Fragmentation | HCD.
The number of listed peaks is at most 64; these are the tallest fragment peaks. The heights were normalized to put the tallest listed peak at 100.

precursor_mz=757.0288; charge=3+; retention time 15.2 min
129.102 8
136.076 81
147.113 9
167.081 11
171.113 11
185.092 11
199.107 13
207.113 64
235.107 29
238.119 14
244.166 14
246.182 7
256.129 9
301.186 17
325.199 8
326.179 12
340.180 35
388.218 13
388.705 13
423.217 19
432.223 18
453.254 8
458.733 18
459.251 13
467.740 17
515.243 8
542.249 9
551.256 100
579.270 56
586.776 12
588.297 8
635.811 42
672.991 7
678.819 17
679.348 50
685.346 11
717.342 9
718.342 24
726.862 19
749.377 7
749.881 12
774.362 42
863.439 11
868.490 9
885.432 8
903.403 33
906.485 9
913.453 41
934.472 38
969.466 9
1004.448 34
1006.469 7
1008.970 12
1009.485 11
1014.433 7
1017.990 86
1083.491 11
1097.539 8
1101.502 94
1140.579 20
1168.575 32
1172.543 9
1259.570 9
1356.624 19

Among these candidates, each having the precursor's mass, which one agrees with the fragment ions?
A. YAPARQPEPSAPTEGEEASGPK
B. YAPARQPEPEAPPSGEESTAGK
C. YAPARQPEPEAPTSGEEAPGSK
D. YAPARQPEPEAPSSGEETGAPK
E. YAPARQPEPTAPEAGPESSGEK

Selected: A, YAPARQPEPSAPTEGEEASGPK.

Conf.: 99%
Marked peaks:
551.256	y11++
1101.502	y11
1017.990	y20++
136.076	Imm-Y
207.113	a2
679.348	int PARQPE
774.362	y8
913.453	b8
1004.448	y10
903.403	y9
1168.575	b11
235.107	b2
1140.579	a11
1356.624	y14
678.819	y14++
301.186	y3
244.166	y2
238.119	int PSA-H2O
459.251	y5
388.218	y4
199.107	int PT
586.776	y12++
167.081	int PS-H2O
171.113	int PT-CO
1083.491	y11-H2O
1009.485	y20-NH3++
185.092	int PS
717.342	y7
969.466	y19++
1172.543	y12
542.249	y11-H2O++
256.129	int PSA
1259.570	y13
147.113	y1
588.297	y6
1097.539	b10
325.199	int PAR
129.102	y1-H2O
453.254	int PARQ